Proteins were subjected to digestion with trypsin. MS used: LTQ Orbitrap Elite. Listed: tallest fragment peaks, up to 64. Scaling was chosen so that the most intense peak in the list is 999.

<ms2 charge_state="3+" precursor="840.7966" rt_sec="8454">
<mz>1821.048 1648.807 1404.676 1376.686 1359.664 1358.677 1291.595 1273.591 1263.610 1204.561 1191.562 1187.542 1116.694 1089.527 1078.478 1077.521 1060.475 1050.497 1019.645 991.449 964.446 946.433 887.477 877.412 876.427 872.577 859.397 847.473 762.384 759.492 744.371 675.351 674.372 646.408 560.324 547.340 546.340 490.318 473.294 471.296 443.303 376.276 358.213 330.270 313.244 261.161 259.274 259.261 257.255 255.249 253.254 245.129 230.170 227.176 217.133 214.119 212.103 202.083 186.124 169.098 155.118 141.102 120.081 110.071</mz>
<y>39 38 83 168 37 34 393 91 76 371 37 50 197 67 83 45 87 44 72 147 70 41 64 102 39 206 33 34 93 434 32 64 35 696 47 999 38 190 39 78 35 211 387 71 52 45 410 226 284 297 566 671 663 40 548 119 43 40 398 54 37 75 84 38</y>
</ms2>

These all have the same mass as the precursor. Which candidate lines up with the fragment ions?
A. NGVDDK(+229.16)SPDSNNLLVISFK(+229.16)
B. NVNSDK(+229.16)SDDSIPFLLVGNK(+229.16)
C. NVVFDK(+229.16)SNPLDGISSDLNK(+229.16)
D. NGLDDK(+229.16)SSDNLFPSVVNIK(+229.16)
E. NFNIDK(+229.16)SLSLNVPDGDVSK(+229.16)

The answer is B. How many b and y ions does each candidate match? 1 for A, 15 for B, 3 for C, 1 for D and 1 for E.

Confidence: almost certain, 99%
Peaks accounted for: imm F (120.081), a2 (186.124), NS internal (202.083), b2 (214.119), PF-CO internal (217.133), LL internal (227.176), intact tag (230.170), PF internal (245.129), FL internal (261.161), IPF internal (358.213), y1 (376.276), IPFL internal (471.296), y2-NH3 (473.294), y2 (490.318), y3 (547.340), SDK(+229.16) internal (560.324), y4 (646.408), DK(+229.16)SD internal (675.351), y5 (759.492), y6 (872.577), b6 (887.477), y7 (1019.645), b8 (1089.527), y8 (1116.694), b9-NH3 (1187.542), b9 (1204.561), b10-H2O (1273.591), b10 (1291.595), a11 (1376.686), b11 (1404.676), b13 (1648.807)